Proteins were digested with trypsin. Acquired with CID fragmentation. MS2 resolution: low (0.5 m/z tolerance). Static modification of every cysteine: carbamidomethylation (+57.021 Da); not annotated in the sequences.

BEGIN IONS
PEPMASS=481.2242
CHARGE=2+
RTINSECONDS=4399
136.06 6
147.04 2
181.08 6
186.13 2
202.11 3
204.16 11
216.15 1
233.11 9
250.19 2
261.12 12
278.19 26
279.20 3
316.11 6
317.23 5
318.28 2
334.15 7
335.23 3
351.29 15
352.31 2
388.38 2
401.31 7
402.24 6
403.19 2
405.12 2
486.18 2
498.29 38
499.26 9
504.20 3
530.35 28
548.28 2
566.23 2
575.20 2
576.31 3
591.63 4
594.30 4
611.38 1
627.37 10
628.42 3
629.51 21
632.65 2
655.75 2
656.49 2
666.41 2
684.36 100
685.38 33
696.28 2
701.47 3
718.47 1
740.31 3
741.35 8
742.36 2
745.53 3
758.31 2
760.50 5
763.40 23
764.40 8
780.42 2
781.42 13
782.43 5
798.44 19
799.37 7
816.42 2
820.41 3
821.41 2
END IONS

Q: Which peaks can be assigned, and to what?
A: 147.04 -> y1 +K, 204.16 -> y2 +G, 351.29 -> y3 +F, 498.29 -> y4 +F, 627.37 -> y5 +E, 684.36 -> y6 +G, 798.44 -> y7 +N, 278.19 -> b2 +YN, 335.23 -> b3 +G, 781.42 -> y7-NH3, 261.12 -> b2-NH3, 594.30 -> b5-NH3, 740.31 -> b6-H2O, 741.35 -> b6-NH3, 250.19 -> a2, 352.31 -> y3 13C, 499.26 -> y4 13C, 628.42 -> y5 13C, 685.38 -> y6 13C, 742.36 -> b6-NH3 13C, 782.43 -> y7-NH3 13C, 799.37 -> y7 13C

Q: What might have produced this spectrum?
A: YNGEFFGK (very strong)

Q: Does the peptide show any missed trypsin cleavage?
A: Missed sites: 0.

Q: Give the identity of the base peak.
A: m/z: 684.36 | Ion: y6 | Description: the last 6 residues (GEFFGK), charge 1+

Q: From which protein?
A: 2-keto-4-pentenoate hydratase (B9G79_16850, A0A1Z3NCE4, Bdellovibrio bacteriovorus), residues 225 to 232 (other genes whose proteins hold it: 1).

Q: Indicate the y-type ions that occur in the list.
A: y1, y2, y3, y4, y5, y6 and y7.